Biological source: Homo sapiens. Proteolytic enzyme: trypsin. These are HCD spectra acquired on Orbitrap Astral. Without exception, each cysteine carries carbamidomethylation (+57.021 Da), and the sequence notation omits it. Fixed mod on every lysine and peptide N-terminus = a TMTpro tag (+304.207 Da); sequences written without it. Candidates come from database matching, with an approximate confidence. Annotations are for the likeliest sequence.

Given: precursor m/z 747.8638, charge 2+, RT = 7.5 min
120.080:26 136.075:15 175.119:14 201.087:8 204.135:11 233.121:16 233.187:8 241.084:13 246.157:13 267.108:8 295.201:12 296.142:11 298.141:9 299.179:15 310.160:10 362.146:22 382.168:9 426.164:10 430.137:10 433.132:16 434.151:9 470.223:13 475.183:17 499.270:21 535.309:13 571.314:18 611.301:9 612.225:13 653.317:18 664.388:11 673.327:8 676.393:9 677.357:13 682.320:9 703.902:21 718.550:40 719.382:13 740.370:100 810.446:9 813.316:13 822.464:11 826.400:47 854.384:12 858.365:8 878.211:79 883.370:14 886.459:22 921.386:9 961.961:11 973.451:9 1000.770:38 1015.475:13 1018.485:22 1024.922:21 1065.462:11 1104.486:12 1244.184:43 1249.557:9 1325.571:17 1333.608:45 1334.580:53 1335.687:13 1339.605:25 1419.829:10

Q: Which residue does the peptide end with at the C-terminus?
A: Arginine, written R.

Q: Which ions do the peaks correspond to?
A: y1 +R (175.12), y2 +A (246.16), y6 (740.37), b5 (826.40), b6 +F (973.45), b8 +FE (1249.56), Imm-F (120.08), Imm-Y (136.08)

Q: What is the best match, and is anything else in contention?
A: GDYDAFFEAR
ID confidence: 98%

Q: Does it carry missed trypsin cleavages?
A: No missed cleavages.

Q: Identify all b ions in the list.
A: b5, b6 and b8.

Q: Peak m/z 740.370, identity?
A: mz=740.370; ion=y6; description=the last 6 residues (AFFEAR), charge 1+

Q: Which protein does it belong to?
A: Adapter SH3BGRL (SH3BGRL, O75368), residues 77 to 86.